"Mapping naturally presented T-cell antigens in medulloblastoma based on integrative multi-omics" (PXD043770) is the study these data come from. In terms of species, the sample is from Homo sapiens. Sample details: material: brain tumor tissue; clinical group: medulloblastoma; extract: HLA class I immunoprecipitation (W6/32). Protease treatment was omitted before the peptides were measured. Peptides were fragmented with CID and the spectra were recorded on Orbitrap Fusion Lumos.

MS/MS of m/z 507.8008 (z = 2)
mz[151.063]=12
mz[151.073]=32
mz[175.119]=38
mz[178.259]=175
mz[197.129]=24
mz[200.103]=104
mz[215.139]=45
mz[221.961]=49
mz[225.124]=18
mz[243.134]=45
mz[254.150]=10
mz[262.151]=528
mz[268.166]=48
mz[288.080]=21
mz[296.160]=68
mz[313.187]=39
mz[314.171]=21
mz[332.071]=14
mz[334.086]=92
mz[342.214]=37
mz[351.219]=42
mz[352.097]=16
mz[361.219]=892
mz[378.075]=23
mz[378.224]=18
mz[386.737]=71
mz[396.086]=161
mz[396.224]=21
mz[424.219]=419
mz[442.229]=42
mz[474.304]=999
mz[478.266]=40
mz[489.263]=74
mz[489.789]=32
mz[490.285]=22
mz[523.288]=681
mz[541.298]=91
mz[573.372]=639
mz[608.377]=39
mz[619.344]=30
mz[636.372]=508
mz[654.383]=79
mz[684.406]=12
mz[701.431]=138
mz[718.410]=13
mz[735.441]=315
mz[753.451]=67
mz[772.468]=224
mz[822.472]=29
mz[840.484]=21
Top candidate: ELAQVIVSR
Reliability: very high, 99%
Calculated monoisotopic mass: 1013.5869 Da; Precursor mass error: +0.1 ppm; Species: Homo sapiens; Residues the ladder does not order: E1-L2
Peak identities:
mz[151.063]=12 (?)
mz[151.073]=32 (?)
mz[175.119]=38 (y1)
mz[178.259]=175 (?)
mz[197.129]=24 (?)
mz[200.103]=104 (internal AQ)
mz[215.139]=45 (a2)
mz[221.961]=49 (?)
mz[225.124]=18 (b2-H2O)
mz[243.134]=45 (b2)
mz[254.150]=10 (?)
mz[262.151]=528 (y2)
mz[268.166]=48 (?)
mz[288.080]=21 (?)
mz[296.160]=68 (b3-H2O)
mz[313.187]=39 (internal LAQ)
mz[314.171]=21 (b3)
mz[332.071]=14 (?)
mz[334.086]=92 (?)
mz[342.214]=37 (y6-H2O^2+)
mz[351.219]=42 (y6^2+)
mz[352.097]=16 (?)
mz[361.219]=892 (y3)
mz[378.075]=23 (?)
mz[378.224]=18 (y7-NH3^2+)
mz[386.737]=71 (y7^2+)
mz[396.086]=161 (?)
mz[396.224]=21 (?)
mz[424.219]=419 (b4-H2O)
mz[442.229]=42 (b4)
mz[474.304]=999 (y4)
mz[478.266]=40 (?)
mz[489.263]=74 (?)
mz[489.789]=32 (?)
mz[490.285]=22 (?)
mz[523.288]=681 (b5-H2O)
mz[541.298]=91 (b5)
mz[573.372]=639 (y5)
mz[608.377]=39 (?)
mz[619.344]=30 (?)
mz[636.372]=508 (b6-H2O)
mz[654.383]=79 (b6)
mz[684.406]=12 (y6-NH3)
mz[701.431]=138 (y6)
mz[718.410]=13 (?)
mz[735.441]=315 (b7-H2O)
mz[753.451]=67 (b7)
mz[772.468]=224 (y7)
mz[822.472]=29 (b8-H2O)
mz[840.484]=21 (b8)